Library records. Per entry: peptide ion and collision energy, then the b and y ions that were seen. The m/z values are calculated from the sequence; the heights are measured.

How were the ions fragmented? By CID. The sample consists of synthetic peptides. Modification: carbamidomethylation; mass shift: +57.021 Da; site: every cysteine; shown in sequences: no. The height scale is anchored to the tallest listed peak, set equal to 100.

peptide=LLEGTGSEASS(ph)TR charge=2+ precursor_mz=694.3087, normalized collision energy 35
(227.175 31.01) [b(2)], (276.167 18.99) [y(2)], (356.218 24.00) [b(3)], (409.158 9.00) [y(7)^2], (413.239 15.00) [b(4)], (437.669 2.00) [y(8)^2], (443.165 37.01) [y(3)], (514.287 35.01) [b(5)]
(530.197 47.00) [y(4)], (571.309 38.99) [b(6)], (581.225 100.00) [y(11)^2], (601.234 91.99) [y(5)], (637.767 27.00) [y(12)^2], (658.341 68.99) [b(7)], (730.277 26.00) [y(6)], (787.383 29.00) [b(8)]
(817.309 25.00) [y(7)], (858.420 40.99) [b(9)], (874.330 85.99) [y(8)], (945.452 11.00) [b(10)], (975.378 31.01) [y(9)], (1032.399 54.00) [y(10)], (1112.451 5.00) [b(11)], (1161.442 18.01) [y(11)]

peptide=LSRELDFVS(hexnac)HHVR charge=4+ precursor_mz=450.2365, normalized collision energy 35
(137.597 34.01) [y(2)^2], (175.119 3.00) [y(1)], (183.440 1.00) [y(4)^3], (201.123 6.00) [b(2)], (206.127 4.00) [y(3)^2], (243.637 3.00) [b(4)^2], (274.187 5.00) [y(2)], (274.656 6.00) [y(4)^2]
(300.179 8.00) [b(5)^2], (313.167 2.00) [y(6)^3], (357.693 52.98) [b(6)^2], (362.189 16.00) [y(7)^3], (411.246 10.00) [y(3)], (419.712 17.00) [y(5)^2], (431.227 100.00) [b(7)^2], (438.226 16.00) [y(9)^3]
(463.233 3.00) [b(10)^3], (469.246 18.99) [y(6)^2], (480.761 5.00) [b(8)^2], (481.241 3.00) [y(10)^3], (486.267 9.00) [b(4)], (508.920 3.00) [b(11)^3], (541.942 1.00) [b(12)^3], (542.780 54.00) [y(7)^2]
(548.305 5.00) [y(4)], (562.285 81.01) [y(12)^3], (599.351 6.00) [b(5)], (600.294 33.01) [y(8)^2], (625.817 3.00) [b(9)^2], (656.836 4.00) [y(9)^2], (714.378 25.00) [b(6)], (838.417 1.00) [y(5)]
(861.446 3.00) [b(7)], (960.515 1.00) [b(8)]